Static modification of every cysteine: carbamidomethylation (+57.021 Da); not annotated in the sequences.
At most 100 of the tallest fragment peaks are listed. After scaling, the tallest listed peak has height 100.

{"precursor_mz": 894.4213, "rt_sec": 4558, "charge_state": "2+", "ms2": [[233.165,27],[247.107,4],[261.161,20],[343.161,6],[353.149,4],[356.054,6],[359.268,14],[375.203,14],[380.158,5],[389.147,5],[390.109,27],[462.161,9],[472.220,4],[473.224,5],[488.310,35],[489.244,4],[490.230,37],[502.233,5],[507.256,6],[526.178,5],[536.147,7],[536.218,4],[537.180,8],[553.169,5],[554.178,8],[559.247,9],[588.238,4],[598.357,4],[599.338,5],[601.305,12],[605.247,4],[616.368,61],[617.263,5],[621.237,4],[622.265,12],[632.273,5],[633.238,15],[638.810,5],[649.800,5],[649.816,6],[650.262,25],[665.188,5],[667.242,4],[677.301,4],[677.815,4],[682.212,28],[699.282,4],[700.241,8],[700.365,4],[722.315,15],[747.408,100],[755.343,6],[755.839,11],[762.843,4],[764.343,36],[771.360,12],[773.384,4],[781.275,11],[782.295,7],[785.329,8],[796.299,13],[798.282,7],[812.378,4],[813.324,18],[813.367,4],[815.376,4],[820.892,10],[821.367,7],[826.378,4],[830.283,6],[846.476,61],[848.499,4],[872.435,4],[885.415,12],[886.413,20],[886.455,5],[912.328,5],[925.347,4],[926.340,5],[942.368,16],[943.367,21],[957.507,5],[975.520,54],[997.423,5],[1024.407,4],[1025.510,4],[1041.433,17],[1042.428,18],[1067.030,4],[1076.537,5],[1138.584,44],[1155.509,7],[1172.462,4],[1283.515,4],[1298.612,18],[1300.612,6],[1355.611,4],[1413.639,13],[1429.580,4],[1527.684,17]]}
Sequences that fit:
1. FINDCYEVMQELVK: 99%
PTMs: only the fixed ones
Elemental formula: C79H122N18O25S2
Monoisotopic mass: 1786.8270 Da
Bond coverage: 11 of 13
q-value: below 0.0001
Fragment ions:
233.165,a2
261.161,b2
343.161,int IND
359.268,y3
375.203,b3
389.147,int MQE
390.109,int NDC
472.220,b4-H2O
488.310,y4
490.230,b4
502.233,int MQEL
553.169,int NDCY
598.357,y5-H2O
599.338,y5-NH3
616.368,y5
622.265,a5
633.238,b5-NH3
649.816,y10 2+
650.262,b5
747.408,y6
755.343,y12-H2O 2+
755.839,y12-NH3 2+
764.343,y12 2+
785.329,a6
796.299,b6-NH3
812.378,y13-NH3 2+
813.324,b6
820.892,y13 2+
846.476,y7
885.415,precursor-H2O 2+
925.347,b7-NH3
942.368,b7
957.507,y8-H2O
975.520,y8
1024.407,b8-NH3
1041.433,b8
1042.428,b8 13C
1138.584,y9
1283.515,b10-NH3
1298.612,y10
1413.639,y11
1429.580,b11
1527.684,y12

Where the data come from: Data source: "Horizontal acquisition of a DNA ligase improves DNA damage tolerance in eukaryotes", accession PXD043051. This one is from Adineta vaga. Experimental condition: material: whole animal soluble protein extract. Cleaved with trypsin. Data were collected on timsTOF Pro.